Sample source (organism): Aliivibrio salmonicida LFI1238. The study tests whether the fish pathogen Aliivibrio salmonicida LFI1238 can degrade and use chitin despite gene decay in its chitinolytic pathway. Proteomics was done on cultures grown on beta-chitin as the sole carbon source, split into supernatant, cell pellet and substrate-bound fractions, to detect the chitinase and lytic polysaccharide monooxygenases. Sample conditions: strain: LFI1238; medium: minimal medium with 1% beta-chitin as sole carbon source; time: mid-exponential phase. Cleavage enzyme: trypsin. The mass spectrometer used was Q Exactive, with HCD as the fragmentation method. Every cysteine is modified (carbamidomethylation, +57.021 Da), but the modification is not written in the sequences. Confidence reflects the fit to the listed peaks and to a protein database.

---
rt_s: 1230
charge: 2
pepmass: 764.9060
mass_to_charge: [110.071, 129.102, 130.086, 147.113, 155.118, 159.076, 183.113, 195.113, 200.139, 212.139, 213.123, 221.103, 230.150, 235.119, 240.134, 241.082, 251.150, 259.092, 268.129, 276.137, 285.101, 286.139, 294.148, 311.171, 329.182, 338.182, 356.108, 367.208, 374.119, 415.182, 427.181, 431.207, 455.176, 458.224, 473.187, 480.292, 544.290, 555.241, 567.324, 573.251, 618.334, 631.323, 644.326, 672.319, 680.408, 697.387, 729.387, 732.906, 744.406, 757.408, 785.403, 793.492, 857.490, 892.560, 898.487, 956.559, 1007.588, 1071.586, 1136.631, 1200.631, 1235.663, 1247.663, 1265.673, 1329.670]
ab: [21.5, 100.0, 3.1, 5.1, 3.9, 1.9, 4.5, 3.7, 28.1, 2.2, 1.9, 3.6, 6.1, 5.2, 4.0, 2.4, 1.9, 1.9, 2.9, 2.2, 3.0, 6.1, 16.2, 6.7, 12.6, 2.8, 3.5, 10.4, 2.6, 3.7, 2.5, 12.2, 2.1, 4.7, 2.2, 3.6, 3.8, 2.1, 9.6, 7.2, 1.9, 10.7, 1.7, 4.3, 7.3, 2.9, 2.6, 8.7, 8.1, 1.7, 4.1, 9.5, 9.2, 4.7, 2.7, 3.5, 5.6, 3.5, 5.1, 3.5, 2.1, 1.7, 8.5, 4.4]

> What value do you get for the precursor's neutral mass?
Applying (m/z − 1.00728) × 2 yields 1527.797 Da.

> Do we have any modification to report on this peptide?
Yes, the peptide bears oxidation on M12.

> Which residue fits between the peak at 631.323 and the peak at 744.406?
The spacing of 113.083 matches leucine or isoleucine (L/I), whose residue mass is 113.084.

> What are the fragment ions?
| m/z | ion |
|---|---|
| 110.071 | immonium H |
| 129.102 | y1-H2O |
| 130.086 | y1-NH3 |
| 147.113 | y1 |
| 183.113 | b2-NH3 |
| 200.139 | b2 |
| 230.150 | y2-CH4SO |
| 241.082 | EE-H2O internal |
| 251.150 | LH internal |
| 259.092 | EE internal |
| 276.137 | y2-H2O |
| 285.101 | HM[Oxidation] internal |
| 294.148 | y2 |
| 311.171 | b3-H2O |
| 329.182 | b3 |
| 338.182 | SLH internal |
| 356.108 | EED-H2O internal |
| 367.208 | y3-CH4SO |
| 374.119 | EED internal |
| 431.207 | y3 |
| 458.224 | b4 |
| 473.187 | EEDV internal |
| 480.292 | y4-CH4SO |
| 544.290 | y4 |
| 555.241 | b5-H2O |
| 567.324 | y5-CH4SO |
| 573.251 | b5 |
| 618.334 | b11++ |
| 631.323 | y5 |
| 644.326 | a6 |
| 672.319 | b6 |
| 680.408 | y6-CH4SO |
| 697.387 | y12-CH4SO++ |
| 729.387 | y12++ |
| 732.906 | prec-CH4SO++ |
| 744.406 | y6 |
| 757.408 | a7 |
| 785.403 | b7 |
| 793.492 | y7-CH4SO |
| 857.490 | y7 |
| 892.560 | y8-CH4SO |
| 898.487 | b8 |
| 956.559 | y8 |
| 1007.588 | y9-CH4SO |
| 1071.586 | y9 |
| 1136.631 | y10-CH4SO |
| 1200.631 | y10 |
| 1235.663 | b11 |
| 1265.673 | y11-CH4SO |
| 1329.670 | y11 |

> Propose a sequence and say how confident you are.
AKEEDVLLSLHM[Oxidation]K
Match confidence: 99%

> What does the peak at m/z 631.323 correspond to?
mz=631.323; ion=y5; description=the last 5 residues (SLHMK), charge 1+

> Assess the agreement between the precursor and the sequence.
The computed m/z is 764.9056; the error is therefore +0.5 ppm.

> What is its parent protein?
Isocitrate dehydrogenase [NADP] (icd, B6EIM0), residues 245 to 257.